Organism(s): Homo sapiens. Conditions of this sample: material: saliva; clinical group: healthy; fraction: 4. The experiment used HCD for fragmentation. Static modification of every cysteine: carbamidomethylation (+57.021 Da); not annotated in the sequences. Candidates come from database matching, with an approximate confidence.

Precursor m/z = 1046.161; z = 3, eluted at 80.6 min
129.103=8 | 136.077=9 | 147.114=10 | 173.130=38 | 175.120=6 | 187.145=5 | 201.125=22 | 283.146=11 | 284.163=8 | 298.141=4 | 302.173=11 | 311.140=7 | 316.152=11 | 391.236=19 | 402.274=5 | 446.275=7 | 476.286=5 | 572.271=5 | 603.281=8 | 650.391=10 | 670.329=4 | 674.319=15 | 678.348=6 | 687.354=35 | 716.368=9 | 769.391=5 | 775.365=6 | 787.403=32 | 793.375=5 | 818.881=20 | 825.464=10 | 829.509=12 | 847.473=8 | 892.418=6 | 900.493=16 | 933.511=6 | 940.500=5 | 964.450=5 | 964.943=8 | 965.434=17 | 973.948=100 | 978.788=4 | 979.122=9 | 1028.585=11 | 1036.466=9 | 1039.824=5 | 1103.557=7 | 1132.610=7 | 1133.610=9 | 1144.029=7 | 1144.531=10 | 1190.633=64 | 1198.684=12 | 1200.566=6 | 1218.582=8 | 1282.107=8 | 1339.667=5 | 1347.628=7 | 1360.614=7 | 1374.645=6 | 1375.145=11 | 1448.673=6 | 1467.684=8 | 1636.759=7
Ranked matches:
1. WAGKMYGPGGGKYFSTTEDYDHEITGLR [0.99]
Chemical formula: C141H202N36O44S | From protein: Pancreatic adenocarcinoma up-regulated factor (ZG16B, Q96DA0) | Species: Homo sapiens | Precursor neutral mass: 3135.461 Da
Labelled peaks: y1 +R = 175.120, y4 +TGL = 446.275, y7 +HEI = 825.464, y8 +D = 940.500, y9 +Y = 1103.557, y10 +D = 1218.582, y11 +E = 1347.628, y11^2 = 674.319, y12 +T = 1448.673, y13^2 +T = 775.365, y14 +S = 1636.759, y14^2 = 818.881, y15^2 +F = 892.418, y16^2 +Y = 973.948, y22^2 = 1200.566, y23^2 +Y = 1282.107, y16-18^2 = 964.943, y16-17^2 = 965.434, Imm-Y = 136.077